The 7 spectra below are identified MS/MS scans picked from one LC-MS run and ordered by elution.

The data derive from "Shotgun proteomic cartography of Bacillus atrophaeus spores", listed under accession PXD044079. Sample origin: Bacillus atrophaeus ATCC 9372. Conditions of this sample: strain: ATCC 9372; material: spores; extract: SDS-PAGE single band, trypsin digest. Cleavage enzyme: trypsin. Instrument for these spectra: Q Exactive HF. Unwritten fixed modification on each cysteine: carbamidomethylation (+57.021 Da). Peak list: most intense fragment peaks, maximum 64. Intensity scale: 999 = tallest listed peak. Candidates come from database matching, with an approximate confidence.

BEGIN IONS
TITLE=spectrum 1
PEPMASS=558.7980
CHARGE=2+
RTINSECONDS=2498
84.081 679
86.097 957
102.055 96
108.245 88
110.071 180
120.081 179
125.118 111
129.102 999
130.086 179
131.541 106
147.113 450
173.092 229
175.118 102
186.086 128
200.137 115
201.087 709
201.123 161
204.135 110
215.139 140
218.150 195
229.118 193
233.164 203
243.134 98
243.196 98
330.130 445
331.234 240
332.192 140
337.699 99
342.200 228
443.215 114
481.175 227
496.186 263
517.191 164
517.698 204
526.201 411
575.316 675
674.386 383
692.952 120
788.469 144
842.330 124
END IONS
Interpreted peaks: immonium K-NH3 = 84.08, immonium L/I = 86.10, immonium E = 102.06, y1-H2O = 129.10, y1-NH3 = 130.09, y1 = 147.11, a2 = 173.09, QG internal = 186.09, b2 = 201.09, y2 = 204.14, EI-CO internal = 215.14, EI internal = 243.13, b3 = 330.13, y3 = 332.19, y7 2+ = 337.70, EIV internal = 342.20, b4 = 443.22, y6 = 575.32, y7 = 674.39
Potential peptides:
- AEEIVGSVQGK 99%
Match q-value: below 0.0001 | Neutral mass: 1115.581 Da

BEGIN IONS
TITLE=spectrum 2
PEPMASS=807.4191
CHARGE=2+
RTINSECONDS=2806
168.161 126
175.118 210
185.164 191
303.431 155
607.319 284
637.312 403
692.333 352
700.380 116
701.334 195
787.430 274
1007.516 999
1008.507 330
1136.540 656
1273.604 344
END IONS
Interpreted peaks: y1 = 175.12, a2 = 185.16, b5 = 607.32, y11 2+ = 637.31, y12-H2O 2+ = 692.33, y12 2+ = 701.33, y7 = 787.43, y9 = 1007.52, y10 = 1136.54, y11 = 1273.60
Potential peptides:
- VIQHEGYSSPEVIR 90%
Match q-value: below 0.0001 | Neutral mass: 1612.824 Da

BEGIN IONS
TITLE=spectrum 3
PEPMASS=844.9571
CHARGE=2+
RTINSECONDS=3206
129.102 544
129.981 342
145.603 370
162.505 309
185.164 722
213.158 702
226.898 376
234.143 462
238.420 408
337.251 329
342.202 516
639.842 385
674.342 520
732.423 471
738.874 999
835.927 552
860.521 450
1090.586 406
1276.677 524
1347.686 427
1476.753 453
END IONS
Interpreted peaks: y1-H2O = 129.10, a2 = 185.16, b2 = 213.16, y2 = 234.14, b3 = 342.20, y7 = 732.42, y14 2+ = 738.87, y8 = 860.52, y12 = 1276.68, y13 = 1347.69, y14 = 1476.75
Potential peptides:
- LVEAGETEKGLNTLSK 90%
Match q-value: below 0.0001 | Neutral mass: 1687.900 Da

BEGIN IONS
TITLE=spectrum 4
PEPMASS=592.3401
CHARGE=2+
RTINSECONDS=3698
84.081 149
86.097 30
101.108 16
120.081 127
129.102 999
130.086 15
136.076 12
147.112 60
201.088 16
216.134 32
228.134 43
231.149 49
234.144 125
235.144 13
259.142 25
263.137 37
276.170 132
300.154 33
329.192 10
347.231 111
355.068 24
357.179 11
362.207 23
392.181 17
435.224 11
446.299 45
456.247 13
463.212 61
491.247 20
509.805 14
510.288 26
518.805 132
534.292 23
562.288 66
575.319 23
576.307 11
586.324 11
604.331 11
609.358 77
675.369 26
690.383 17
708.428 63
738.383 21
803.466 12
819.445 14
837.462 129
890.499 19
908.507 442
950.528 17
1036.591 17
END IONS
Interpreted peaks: immonium K-NH3 = 84.08, immonium L/I = 86.10, immonium K = 101.11, immonium F = 120.08, y1-H2O = 129.10, y1-NH3 = 130.09, immonium Y = 136.08, y1 = 147.11, AE internal = 201.09, y2-H2O = 216.13, y2 = 234.14, VY-CO internal = 235.14, b2-NH3 = 259.14, VY internal = 263.14, b2 = 276.17, AEV internal = 300.15, b3-H2O = 329.19, y3 = 347.23, VYV internal = 362.21, EVY internal = 392.18, y4 = 446.30, EVYV internal = 491.25, y9-H2O 2+ = 509.81, b9-H2O 2+ = 510.29, y9 2+ = 518.81, b5 = 575.32, y5 = 609.36, y6 = 708.43, b6 = 738.38, b7-H2O = 819.45, b7 = 837.46, y8-H2O = 890.50, y8 = 908.51, b8 = 950.53, y9 = 1036.59
Potential peptides:
- FKAEVYVLSK 99%
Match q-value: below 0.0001 | Neutral mass: 1182.666 Da

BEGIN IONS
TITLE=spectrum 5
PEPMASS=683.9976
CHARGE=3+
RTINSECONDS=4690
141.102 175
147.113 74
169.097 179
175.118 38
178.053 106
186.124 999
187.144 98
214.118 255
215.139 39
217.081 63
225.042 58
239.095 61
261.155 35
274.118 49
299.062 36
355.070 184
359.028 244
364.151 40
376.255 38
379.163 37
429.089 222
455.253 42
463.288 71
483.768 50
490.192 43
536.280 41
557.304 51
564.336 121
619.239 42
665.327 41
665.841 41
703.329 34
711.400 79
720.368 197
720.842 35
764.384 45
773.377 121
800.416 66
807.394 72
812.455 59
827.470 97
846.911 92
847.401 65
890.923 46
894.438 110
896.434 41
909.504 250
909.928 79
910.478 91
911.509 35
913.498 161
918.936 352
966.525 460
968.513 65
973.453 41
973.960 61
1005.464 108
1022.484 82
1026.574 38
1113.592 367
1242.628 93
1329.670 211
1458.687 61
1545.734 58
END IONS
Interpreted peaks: y1 = 147.11, a2 = 186.12, b2 = 214.12, SE internal = 217.08, FSE internal = 364.15, y3 = 376.26, GSFS internal = 379.16, y8 2+ = 455.25, y4 = 463.29, y9 2+ = 483.77, y10 2+ = 557.30, y5 = 564.34, y6 = 711.40, y14 2+ = 773.38, y7 = 812.46, y15 2+ = 846.91, y8 = 909.50, y17-H2O 2+ = 909.93, y17 2+ = 918.94, y9 = 966.53, y10 = 1113.59, y11 = 1242.63, y12 = 1329.67, y14 = 1545.73
Potential peptides:
- NVGSFSESEFGPTFTSTKK 99%
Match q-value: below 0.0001 | Neutral mass: 2048.971 Da

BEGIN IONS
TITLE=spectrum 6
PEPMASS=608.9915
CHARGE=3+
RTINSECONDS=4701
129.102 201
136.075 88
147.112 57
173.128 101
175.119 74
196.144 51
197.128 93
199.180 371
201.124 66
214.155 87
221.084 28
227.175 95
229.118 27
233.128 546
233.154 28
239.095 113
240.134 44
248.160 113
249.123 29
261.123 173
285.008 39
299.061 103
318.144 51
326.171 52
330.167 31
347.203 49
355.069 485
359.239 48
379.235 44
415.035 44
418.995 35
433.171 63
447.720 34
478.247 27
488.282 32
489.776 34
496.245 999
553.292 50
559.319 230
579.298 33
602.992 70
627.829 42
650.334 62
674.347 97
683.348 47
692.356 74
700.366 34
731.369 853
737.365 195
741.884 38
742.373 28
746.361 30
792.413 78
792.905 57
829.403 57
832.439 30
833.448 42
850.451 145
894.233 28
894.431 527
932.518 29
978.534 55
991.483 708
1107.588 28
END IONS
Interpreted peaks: y1-H2O = 129.10, y1 = 147.11, a2 = 214.16, y2 = 248.16, b3-NH3 = 326.17, y4 = 478.25, y9 2+ = 489.78, b5-H2O = 553.29, y5 = 579.30, prec-H2O 3+ = 602.99, y11 2+ = 627.83, y6 = 650.33, y12-H2O 2+ = 683.35, y12 2+ = 692.36, b6-H2O = 700.37, y7 = 737.37, y13 2+ = 741.88, y14 2+ = 792.41, b7-H2O = 829.40, y8-H2O = 832.44, y8 = 850.45, y10 = 1107.59
Potential peptides:
- QLTVEFEKLSATTETK 99%
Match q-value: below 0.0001 | Neutral mass: 1823.953 Da

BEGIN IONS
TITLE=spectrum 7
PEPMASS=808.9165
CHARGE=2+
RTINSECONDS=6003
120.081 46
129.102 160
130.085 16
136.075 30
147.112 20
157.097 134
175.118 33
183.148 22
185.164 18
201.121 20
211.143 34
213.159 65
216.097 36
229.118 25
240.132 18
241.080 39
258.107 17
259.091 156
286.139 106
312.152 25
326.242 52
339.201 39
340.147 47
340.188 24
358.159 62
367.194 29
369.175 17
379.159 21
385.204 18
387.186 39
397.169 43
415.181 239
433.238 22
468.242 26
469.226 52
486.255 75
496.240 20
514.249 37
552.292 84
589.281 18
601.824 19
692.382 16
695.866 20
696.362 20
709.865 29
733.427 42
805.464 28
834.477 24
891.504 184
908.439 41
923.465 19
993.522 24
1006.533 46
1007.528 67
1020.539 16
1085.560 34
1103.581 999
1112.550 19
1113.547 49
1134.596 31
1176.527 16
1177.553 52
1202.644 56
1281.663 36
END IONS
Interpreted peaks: immonium F = 120.08, a2 = 129.10, b2 = 157.10, y1 = 175.12, VE-CO internal = 201.12, GTG internal = 216.10, VE internal = 229.12, EE-H2O internal = 241.08, EE internal = 259.09, b3 = 286.14, VPD internal = 312.15, VEE-H2O internal = 340.15, VEE internal = 358.16, VPDG internal = 369.18, a4 = 387.19, b4-H2O = 397.17, b4 = 415.18, a5 = 486.26, b5-H2O = 496.24, b5 = 514.25, y11 2+ = 552.29, y12 2+ = 601.82, y7 = 733.43, y8 = 834.48, y9 = 891.50, y10 = 1006.53, y11-H2O = 1085.56, y11 = 1103.58, y12 = 1202.64
Potential peptides:
- GVEEVPDGTGGAFLLR 99%
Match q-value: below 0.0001 | Neutral mass: 1615.818 Da